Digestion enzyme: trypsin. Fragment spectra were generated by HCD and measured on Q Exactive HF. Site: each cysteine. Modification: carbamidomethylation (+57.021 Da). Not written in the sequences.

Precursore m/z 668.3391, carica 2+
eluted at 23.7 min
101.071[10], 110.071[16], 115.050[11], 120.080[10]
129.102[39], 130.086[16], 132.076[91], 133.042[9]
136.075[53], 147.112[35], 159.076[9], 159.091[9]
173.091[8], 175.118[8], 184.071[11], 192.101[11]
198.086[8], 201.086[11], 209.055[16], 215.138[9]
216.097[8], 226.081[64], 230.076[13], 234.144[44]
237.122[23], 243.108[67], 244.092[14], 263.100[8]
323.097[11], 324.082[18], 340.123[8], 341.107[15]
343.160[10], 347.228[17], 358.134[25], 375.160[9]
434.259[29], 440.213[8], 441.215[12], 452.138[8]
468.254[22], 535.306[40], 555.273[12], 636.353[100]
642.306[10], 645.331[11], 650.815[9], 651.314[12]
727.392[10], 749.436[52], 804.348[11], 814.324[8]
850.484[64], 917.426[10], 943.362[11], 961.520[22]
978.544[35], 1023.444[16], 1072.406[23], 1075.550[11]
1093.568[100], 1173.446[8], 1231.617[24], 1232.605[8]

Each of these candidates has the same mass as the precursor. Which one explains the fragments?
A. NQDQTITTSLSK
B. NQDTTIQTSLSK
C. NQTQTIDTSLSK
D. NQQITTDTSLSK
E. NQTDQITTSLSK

A = NQDQTITTSLSK.

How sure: 0.99
Labelled peaks: 101.071 [Imm-Q], 129.102 [y1-H2O], 130.086 [y1-NH3], 147.112 [y1], 215.138 [int(TI)], 216.097 [int(QD-CO)], 226.081 [b2-NH3], 234.144 [y2], 243.108 [b2], 244.092 [int(QD)], 340.123 [b3-H2O], 341.107 [b3-NH3], 347.228 [y3], 358.134 [b3], 434.259 [y4], 535.306 [y5], 636.353 [y6], 749.436 [y7], 850.484 [y8], 961.520 [y9-NH3], 978.544 [y9], 1075.550 [y10-H2O], 1093.568 [y10]